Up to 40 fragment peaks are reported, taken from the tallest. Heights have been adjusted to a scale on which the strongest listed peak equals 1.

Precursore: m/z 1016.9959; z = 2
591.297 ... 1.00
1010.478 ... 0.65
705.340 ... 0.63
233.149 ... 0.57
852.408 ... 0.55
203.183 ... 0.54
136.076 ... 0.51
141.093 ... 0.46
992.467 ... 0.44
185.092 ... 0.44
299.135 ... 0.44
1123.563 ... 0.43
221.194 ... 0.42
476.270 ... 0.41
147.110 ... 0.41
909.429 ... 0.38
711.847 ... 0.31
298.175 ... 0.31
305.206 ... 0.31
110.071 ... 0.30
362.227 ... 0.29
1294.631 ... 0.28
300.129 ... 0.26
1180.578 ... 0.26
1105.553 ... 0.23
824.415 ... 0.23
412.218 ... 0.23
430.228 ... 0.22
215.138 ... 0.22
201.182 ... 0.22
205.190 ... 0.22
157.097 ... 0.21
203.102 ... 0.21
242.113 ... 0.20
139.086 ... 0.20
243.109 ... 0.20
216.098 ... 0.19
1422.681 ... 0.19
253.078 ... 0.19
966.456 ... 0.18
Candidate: [+304.2054]-GNDNFGTLGNQYGGTTL 99%
Modified residues: an iTRAQ 8-plex tag on the N-terminus
Chemical formula: C80[13C]7H133N24[15N]O31
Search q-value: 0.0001
Residues whose order the peaks leave open: Y12-T15, T16-L17
What each peak is:
591.297 ... 1.00 "b3+"
1010.478 ... 0.65 "b7+"
705.340 ... 0.63 "b4+"
233.149 ... 0.57 "y2+"
852.408 ... 0.55 "b5+"
203.183 ... 0.54 "?"
136.076 ... 0.51 "Y immonium"
141.093 ... 0.46 "?"
992.467 ... 0.44 "b7-H2O+"
185.092 ... 0.44 "TT-H2O internal"
299.135 ... 0.44 "?"
1123.563 ... 0.43 "b8+"
221.194 ... 0.42 "?"
476.270 ... 0.41 "b2+"
147.110 ... 0.41 "?"
909.429 ... 0.38 "b6+"
711.847 ... 0.31 "?"
298.175 ... 0.31 "?"
305.206 ... 0.31 "?"
110.071 ... 0.30 "?"
362.227 ... 0.29 "b1+"
1294.631 ... 0.28 "b10+"
300.129 ... 0.26 "GNQ internal"
1180.578 ... 0.26 "b9+"
1105.553 ... 0.23 "b8-H2O+"
824.415 ... 0.23 "a5+"
412.218 ... 0.23 "?"
430.228 ... 0.22 "y5-H2O+"
215.138 ... 0.22 "y2-H2O+"
201.182 ... 0.22 "?"
205.190 ... 0.22 "?"
157.097 ... 0.21 "?"
203.102 ... 0.21 "TT internal"
242.113 ... 0.20 "?"
139.086 ... 0.20 "?"
243.109 ... 0.20 "NQ internal"
216.098 ... 0.19 "GGT internal"
1422.681 ... 0.19 "b11+"
253.078 ... 0.19 "?"
966.456 ... 0.18 "?"

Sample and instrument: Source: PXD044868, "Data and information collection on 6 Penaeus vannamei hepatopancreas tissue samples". Organism: Penaeus vannamei. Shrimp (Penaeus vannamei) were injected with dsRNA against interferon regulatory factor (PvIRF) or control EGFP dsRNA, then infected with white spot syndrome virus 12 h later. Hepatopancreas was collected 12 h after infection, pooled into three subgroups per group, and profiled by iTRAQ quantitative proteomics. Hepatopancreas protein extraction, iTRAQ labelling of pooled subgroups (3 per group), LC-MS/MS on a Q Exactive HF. Experimental condition: material: hepatopancreas; treatment: white spot syndrome virus infection; time: 12 h post infection. Proteins were subjected to digestion with trypsin. The measurements were made on Q Exactive HF.